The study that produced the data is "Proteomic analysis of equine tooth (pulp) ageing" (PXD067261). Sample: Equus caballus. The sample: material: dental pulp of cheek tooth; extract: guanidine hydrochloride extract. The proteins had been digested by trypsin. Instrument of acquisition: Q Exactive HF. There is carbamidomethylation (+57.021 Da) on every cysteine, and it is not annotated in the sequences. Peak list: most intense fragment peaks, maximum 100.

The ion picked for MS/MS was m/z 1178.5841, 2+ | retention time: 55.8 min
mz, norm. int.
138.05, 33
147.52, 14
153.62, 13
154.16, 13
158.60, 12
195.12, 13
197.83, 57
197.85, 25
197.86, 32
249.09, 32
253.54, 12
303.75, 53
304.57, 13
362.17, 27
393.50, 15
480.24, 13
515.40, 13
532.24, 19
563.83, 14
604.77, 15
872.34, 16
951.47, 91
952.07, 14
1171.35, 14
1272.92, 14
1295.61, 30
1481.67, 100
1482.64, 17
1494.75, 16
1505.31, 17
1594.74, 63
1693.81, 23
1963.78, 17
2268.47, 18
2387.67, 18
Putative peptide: M[Oxidation]TISTLVLGEGATDGEISTTSTR
Assignment confidence: very likely
PTMs: oxidation on M1; Molecular formula: C96H166N26O40S; Calculated mass: 2355.1475 Da; Precursor mass error: +2.6 ppm; Share of listed intensity explained: 42%; From protein: Protein AMBP (AMBP, A0A5F5PEG5); Position in protein: 63-85; Taxon: Equus caballus; Neutral mass: 2355.154 Da
Fragment annotation: 951.47 y9; 1295.61 y13; 1481.67 y15; 1594.74 y16; 1693.81 y17; 249.09 b2; 362.17 b3; 532.24 b5-H2O